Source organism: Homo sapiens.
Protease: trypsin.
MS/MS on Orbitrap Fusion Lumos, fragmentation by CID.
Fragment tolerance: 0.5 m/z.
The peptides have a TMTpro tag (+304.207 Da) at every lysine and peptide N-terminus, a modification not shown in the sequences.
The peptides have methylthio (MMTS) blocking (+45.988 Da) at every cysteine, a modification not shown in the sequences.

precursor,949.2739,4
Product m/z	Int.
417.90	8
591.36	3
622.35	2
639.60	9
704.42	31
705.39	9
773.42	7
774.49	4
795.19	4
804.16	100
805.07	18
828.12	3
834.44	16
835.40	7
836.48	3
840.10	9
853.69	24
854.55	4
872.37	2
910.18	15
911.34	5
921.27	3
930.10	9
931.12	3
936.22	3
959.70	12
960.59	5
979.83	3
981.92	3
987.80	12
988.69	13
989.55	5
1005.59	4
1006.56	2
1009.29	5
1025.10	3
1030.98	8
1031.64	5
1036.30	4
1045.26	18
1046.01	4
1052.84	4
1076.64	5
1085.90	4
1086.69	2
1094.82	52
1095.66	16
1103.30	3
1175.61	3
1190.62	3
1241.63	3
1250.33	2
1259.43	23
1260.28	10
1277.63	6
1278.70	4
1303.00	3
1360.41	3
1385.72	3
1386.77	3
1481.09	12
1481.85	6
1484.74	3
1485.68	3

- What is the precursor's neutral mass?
  Multiplying (m/z − 1.00728) by 4 gives a neutral mass of 3793.066 Da.

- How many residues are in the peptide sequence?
  Peptide length = 34 residues.

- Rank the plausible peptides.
  1. AGSALPGFANSPAGSTSVVLVPPAHGTLVPDGNK | high, 99%

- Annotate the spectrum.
  417.90 -> y(5)²⁺ | 591.36 -> b(4) | 622.35 -> y(3) | 639.60 -> b(11)²⁺ | 704.42 -> b(5) | 705.39 -> b(5) M+1 | 804.16 -> y(13)²⁺ | 834.44 -> y(5) | 835.40 -> y(5) M+1 | 840.10 -> y(23)³⁺ | 853.69 -> y(14)²⁺ | 910.18 -> y(15)²⁺ | 930.10 -> b(18)-H2O²⁺ | 959.70 -> y(16)²⁺ | 988.69 -> b(19)²⁺ | 1005.59 -> b(8) | 1006.56 -> b(8) M+1 | 1009.29 -> y(17)²⁺ | 1045.26 -> b(20)²⁺ | 1052.84 -> y(18)²⁺ | 1076.64 -> b(9) | 1094.82 -> b(21)²⁺ | 1103.30 -> y(19)²⁺ | 1190.62 -> b(10) | 1259.43 -> y(23)²⁺ | 1277.63 -> b(11) | 1278.70 -> b(11) M+1 | 1303.00 -> y(24)²⁺ | 1481.09 -> b(29)²⁺ | 1484.74 -> b(14)-H2O

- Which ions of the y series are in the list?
  y3, y5, y13, y14, y15, y16, y17, y18, y19, y23 and y24.

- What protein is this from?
  Protein transport protein Sec16A (SEC16A, O15027), residues 947 to 980.

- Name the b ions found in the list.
  b4, b5, b8, b9, b10, b11, b19, b20, b21 and b29.

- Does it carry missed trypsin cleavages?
  None were missed.